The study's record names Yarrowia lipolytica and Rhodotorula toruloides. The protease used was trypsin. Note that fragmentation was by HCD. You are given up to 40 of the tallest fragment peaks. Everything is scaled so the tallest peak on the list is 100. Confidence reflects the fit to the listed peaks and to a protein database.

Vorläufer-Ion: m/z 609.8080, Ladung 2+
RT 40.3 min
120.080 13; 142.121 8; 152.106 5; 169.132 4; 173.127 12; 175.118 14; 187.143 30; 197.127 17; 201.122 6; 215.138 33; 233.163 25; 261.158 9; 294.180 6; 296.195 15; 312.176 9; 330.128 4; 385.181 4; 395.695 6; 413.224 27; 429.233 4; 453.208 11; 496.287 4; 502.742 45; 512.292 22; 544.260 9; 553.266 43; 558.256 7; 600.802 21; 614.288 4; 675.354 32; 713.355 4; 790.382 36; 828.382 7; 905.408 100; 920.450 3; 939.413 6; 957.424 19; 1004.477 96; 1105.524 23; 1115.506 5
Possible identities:
- LTVDDYVTHR, 99%
Mods: none; Calculated mass: 1217.6041 Da; Observed mass: 1217.601 Da; Residues whose order the peaks leave open: none
Peak annotations: 173.127 -> int. TV-28; 175.118 -> y1; 187.143 -> a2; 197.127 -> b2-18; 201.122 -> int. TV; 215.138 -> b2; 296.195 -> b3-18; 312.176 -> y2; 330.128 -> int. VDD; 395.695 -> y6^2; 413.224 -> y3; 429.233 -> b4; 453.208 -> y7^2; 502.742 -> y8^2; 512.292 -> y4; 544.260 -> b5; 553.266 -> y9^2; 600.802 -> precursor-18^2; 675.354 -> y5; 790.382 -> y6; 905.408 -> y7; 1004.477 -> y8; 1105.524 -> y9